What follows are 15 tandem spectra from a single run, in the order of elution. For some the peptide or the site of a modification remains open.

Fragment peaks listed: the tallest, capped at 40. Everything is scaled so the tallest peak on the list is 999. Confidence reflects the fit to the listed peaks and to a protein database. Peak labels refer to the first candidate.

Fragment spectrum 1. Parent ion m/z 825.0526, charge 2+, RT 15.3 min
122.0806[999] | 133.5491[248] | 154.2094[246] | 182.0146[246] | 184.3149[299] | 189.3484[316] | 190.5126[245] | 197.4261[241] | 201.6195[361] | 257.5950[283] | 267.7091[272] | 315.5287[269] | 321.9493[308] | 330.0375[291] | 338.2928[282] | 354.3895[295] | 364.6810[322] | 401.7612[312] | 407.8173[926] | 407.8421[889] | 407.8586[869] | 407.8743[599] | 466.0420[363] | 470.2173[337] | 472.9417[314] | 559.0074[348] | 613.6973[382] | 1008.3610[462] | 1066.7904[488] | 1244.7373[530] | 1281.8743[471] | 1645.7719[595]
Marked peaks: none made
Putative peptide: unassigned

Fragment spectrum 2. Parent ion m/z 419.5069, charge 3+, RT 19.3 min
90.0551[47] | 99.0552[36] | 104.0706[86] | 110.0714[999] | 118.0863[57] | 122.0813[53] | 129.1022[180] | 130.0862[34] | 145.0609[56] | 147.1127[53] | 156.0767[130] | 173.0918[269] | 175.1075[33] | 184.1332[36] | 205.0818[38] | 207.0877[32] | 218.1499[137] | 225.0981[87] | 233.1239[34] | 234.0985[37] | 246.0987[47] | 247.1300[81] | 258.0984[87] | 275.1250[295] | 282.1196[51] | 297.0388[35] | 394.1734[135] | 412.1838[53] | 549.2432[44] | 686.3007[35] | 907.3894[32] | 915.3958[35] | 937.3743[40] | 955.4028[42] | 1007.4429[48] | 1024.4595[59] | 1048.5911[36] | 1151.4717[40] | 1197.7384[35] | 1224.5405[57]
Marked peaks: none made
Putative peptide: no peptide assigned

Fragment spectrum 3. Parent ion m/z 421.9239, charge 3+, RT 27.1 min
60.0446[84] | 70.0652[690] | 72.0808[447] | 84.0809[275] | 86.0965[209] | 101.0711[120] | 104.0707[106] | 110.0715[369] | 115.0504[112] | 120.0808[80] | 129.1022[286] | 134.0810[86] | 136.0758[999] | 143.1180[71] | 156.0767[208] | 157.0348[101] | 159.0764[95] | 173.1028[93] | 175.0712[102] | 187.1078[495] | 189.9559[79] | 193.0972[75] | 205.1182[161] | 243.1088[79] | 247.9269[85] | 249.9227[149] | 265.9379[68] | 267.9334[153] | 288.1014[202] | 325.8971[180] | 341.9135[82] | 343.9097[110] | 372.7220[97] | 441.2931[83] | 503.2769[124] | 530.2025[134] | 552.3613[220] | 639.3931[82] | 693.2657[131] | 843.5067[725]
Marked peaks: none made
Putative peptide: no peptide assigned

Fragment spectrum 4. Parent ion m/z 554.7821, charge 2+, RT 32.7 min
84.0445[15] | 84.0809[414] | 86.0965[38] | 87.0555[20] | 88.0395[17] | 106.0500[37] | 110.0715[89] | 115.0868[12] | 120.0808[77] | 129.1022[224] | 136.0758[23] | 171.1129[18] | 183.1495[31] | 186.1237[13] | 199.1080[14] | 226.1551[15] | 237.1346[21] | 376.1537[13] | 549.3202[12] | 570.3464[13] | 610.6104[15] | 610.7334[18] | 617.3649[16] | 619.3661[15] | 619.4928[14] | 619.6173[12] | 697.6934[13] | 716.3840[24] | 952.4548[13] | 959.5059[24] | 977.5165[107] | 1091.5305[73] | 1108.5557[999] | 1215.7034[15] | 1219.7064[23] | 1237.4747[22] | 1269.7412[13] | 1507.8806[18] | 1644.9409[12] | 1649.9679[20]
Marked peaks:
* 84.0445 = imm E-H2O
* 136.0758 = imm Y
* 376.1537 = y3
* 570.3464 = b5
* 716.3840 = b6-NH3
* 952.4548 = y8
* 959.5059 = b8
* 1108.5557 = p
Putative peptide: RAVSRYPEM (0.80)

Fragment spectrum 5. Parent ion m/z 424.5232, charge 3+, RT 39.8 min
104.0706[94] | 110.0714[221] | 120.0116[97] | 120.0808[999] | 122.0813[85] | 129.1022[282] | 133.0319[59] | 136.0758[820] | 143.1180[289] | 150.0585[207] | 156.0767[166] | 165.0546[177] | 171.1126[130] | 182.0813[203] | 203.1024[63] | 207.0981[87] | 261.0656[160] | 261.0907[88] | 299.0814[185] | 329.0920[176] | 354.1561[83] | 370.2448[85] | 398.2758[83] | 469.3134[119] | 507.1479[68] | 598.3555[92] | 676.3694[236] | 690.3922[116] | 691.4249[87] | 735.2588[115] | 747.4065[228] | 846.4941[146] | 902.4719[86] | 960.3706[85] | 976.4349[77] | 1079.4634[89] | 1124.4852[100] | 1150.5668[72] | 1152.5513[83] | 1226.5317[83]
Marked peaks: none made
Putative peptide: unidentified

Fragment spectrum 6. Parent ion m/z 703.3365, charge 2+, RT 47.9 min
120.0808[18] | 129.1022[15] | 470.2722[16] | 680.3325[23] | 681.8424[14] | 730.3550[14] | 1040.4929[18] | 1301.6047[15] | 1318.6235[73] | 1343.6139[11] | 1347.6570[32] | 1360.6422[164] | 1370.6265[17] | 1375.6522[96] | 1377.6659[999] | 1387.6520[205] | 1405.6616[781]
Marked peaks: none made
Putative peptide: unidentified

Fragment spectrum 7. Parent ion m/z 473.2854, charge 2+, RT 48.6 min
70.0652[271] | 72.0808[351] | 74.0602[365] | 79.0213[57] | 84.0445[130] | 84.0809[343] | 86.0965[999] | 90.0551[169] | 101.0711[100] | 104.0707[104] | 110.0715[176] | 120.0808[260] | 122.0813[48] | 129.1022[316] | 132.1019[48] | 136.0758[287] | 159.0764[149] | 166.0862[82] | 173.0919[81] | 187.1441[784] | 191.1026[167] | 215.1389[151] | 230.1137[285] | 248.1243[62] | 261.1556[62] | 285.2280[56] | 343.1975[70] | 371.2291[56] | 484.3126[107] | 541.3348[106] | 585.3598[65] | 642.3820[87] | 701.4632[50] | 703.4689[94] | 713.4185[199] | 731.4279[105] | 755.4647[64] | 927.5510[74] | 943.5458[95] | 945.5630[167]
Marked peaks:
* 74.0602 = a1
* 84.0445 = imm E-H2O
* 84.0809 = imm K-NH3
* 86.0965 = imm L/I
* 90.0551 = y1
* 159.0764 = internal GT
* 173.0919 = y2-H2O
* 187.1441 = a2
* 191.1026 = y2
* 215.1389 = b2
* 230.1137 = y3-H2O
* 248.1243 = y3
* 343.1975 = y4-H2O
* 371.2291 = internal IKE
* 484.3126 = internal IKEI
* 585.3598 = b5
* 713.4185 = y7-H2O
* 731.4279 = y7
* 755.4647 = b7
* 945.5630 = p
Putative peptide: TIKEILGTA (0.90)
Mass error: +2.1 ppm; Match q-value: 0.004; Species: Homo sapiens; Order not fixed by the main ion series: T1-I2, K3-I5

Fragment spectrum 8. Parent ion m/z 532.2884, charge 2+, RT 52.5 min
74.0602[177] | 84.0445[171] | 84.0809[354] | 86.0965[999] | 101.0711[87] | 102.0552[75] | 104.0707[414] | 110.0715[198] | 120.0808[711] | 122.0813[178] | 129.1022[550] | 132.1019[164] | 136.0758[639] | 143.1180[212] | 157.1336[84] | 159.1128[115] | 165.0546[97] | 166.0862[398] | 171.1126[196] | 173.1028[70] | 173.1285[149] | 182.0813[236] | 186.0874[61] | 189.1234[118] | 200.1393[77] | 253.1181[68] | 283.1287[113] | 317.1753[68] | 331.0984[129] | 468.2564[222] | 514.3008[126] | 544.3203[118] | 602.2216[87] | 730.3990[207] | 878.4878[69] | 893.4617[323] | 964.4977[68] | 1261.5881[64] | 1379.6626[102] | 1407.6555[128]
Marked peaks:
* 84.0445 = imm Q-NH3
* 86.0965 = imm L/I
* 101.0711 = imm Q
* 132.1019 = y1
* 136.0758 = imm Y
* 143.1180 = a2
* 171.1126 = b2
* 189.1234 = y2
* 544.3203 = y5
* 730.3990 = y6
* 893.4617 = y7
* 964.4977 = y8
Putative peptide: VAYWRQAGL (0.98)
Mass error: +1.1 ppm; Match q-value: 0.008; Order not fixed by the main ion series: R5-A7

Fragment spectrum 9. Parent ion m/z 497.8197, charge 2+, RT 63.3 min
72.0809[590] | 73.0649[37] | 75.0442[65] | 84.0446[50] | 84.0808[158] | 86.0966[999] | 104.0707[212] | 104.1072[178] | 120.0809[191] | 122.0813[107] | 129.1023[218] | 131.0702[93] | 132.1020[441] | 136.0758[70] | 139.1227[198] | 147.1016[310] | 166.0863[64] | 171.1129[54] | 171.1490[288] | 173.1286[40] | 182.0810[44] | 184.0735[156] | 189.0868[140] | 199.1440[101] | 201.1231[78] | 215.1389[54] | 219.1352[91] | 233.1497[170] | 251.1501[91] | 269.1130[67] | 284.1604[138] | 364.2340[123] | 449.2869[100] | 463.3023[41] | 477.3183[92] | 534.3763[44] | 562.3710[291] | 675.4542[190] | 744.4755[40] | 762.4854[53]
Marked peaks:
* 72.0809 = imm V
* 86.0966 = imm L/I
* 132.1020 = y1
* 171.1490 = a2
* 173.1286 = internal IS-CO
* 189.0868 = internal ST
* 199.1440 = b2
* 201.1231 = internal IS
* 215.1389 = y2-H2O
* 233.1497 = y2
* 251.1501 = internal IH
* 364.2340 = internal IHL
* 449.2869 = b4
* 463.3023 = internal VIHL
* 477.3183 = internal IHLI
* 534.3763 = a5
* 562.3710 = b5
* 675.4542 = b6
* 744.4755 = b7-H2O
* 762.4854 = b7
Putative peptide: VVIHLISTL (0.98)
Mass error: +2.6 ppm; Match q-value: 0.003; Species: Homo sapiens; Order not fixed by the main ion series: I3-H4

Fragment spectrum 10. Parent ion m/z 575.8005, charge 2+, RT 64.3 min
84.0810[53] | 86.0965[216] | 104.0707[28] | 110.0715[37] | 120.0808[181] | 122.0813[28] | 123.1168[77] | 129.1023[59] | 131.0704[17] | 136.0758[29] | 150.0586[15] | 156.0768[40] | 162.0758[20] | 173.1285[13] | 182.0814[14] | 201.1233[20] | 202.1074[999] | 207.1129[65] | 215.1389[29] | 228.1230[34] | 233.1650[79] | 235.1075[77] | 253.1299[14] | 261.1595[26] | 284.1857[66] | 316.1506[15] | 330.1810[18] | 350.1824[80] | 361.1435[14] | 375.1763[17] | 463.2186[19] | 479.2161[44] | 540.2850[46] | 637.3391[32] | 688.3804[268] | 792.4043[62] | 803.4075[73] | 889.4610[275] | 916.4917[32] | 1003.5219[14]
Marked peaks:
* 86.0965 = imm L/I
* 120.0808 = imm F
* 150.0586 = y1
* 207.1129 = a2
* 235.1075 = b2
* 316.1506 = internal SID
* 330.1810 = b3-H2O
* 463.2186 = b4
* 688.3804 = y6
* 803.4075 = y7
* 916.4917 = y8
* 1003.5219 = y9
Putative peptide: FSIDPARTLM (0.95)
Mass error: +1.1 ppm; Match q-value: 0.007; Order not fixed by the main ion series: P5-L9

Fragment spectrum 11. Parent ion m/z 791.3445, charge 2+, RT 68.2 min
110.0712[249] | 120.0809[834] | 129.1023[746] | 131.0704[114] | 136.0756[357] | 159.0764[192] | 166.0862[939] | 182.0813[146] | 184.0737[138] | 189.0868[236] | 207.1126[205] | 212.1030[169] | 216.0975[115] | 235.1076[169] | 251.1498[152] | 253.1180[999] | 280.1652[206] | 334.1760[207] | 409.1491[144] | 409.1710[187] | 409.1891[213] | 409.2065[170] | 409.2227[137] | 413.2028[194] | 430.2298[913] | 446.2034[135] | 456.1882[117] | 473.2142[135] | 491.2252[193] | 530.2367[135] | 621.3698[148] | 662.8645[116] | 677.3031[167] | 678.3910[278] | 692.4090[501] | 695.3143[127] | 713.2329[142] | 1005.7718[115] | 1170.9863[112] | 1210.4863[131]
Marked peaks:
* 120.0809 = imm F
* 159.0764 = b2
* 166.0862 = y1
* 212.1030 = b3-H2O
* 216.0975 = internal SAG
* 235.1076 = y2-H2O
* 253.1180 = y2
* 409.1891 = internal GFGF
* 473.2142 = b6-H2O
* 491.2252 = b6
* 530.2367 = b7-H2O
* 677.3031 = b8-H2O
* 695.3143 = b8
Putative peptide: ASAGGFGFGSSSNTTSF (0.90)
Mass error: +0.1 ppm; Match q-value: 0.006; Species: Homo sapiens; Order not fixed by the main ion series: A1-S2, A3-F6, G7-F8, G9-T15

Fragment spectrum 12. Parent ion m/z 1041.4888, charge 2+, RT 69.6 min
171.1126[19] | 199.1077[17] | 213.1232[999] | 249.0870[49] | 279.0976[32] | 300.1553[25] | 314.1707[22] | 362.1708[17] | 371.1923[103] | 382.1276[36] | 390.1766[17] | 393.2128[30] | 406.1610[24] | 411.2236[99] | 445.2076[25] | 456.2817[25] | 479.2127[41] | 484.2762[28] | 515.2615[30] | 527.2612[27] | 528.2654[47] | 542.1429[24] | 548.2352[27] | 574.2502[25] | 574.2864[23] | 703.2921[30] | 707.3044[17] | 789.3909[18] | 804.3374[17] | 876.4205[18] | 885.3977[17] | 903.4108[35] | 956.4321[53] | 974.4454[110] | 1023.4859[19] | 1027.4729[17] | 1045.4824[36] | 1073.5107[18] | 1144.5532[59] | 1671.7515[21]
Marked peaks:
* 171.1126 = internal VA
* 199.1077 = internal PT
* 213.1232 = y2
* 314.1707 = y3
* 362.1708 = internal YPT
* 393.2128 = y4-H2O
* 411.2236 = y4
* 445.2076 = internal PPSY
* 574.2502 = internal PPSYE
* 574.2864 = y5
* 703.2921 = internal PPSYEE
* 956.4321 = b9-H2O
* 974.4454 = b9
* 1027.4729 = b10-H2O
* 1045.4824 = b10
* 1144.5532 = b11
* 1671.7515 = b15
Putative peptide: APPSYEETVAVNSYYPTPP (0.90)
Mass error: +0.0 ppm; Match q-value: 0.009; Species: Homo sapiens; Order not fixed by the main ion series: A1-V9, N12-Y14

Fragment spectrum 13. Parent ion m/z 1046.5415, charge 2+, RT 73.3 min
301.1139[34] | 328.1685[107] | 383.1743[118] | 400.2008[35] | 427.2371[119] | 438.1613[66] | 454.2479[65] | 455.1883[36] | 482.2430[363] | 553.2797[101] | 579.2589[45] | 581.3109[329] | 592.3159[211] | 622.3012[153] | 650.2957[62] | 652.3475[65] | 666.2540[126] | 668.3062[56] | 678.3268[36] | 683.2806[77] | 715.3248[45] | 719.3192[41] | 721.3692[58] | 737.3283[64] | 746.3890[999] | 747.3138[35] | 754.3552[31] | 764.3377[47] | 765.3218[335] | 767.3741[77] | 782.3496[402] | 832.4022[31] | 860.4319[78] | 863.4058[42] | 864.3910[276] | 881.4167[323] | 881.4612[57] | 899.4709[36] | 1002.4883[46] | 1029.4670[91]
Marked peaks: none made
Putative peptide: no confident match
A peptide near this m/z would explain some peaks: ADNPGPMVVF [z=1] - b3 301.1139, b5 455.1883, y5 592.3159, b7 683.2806, y7 746.3890, b8 782.3496, y8 860.4319, b9 881.4167

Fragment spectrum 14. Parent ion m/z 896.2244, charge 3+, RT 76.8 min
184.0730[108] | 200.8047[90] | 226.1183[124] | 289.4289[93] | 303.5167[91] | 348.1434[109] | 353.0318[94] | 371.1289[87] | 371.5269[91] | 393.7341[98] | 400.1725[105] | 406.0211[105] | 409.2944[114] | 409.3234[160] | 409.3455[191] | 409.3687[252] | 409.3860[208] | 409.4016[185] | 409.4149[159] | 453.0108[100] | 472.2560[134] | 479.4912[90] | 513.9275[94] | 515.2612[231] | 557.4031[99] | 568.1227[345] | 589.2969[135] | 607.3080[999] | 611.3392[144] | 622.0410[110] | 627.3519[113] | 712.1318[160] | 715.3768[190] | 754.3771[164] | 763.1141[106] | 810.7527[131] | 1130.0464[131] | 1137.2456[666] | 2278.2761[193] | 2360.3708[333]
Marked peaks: none made
Putative peptide: no peptide assigned

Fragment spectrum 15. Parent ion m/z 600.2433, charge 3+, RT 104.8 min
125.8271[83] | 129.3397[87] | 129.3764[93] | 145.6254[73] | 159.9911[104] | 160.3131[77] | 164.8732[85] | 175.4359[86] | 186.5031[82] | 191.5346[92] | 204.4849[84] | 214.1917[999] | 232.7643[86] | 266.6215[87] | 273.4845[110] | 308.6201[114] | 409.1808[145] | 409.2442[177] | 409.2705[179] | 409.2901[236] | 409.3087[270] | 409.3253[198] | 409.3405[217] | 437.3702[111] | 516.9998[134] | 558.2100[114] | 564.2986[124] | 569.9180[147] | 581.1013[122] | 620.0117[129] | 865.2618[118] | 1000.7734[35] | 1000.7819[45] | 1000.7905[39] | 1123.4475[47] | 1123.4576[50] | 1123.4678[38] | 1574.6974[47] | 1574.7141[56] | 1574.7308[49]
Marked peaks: none made
Putative peptide: not identified

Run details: Organisms in this study: Homo sapiens and Human immunodeficiency virus 1. Sample details: strain: CD4.221-C*12:02; material: B lymphoblastoid cells; treatment: HIV-1 NL4-3 PolV472A infection; genotype: virus Pol V472A mutant; time: 3 days post infection; extract: HLA class I peptides (W6/32 immunoprecipitation); fraction: odd fraction pool. Digestion enzyme: none used. The measurements were made on Q Exactive HF.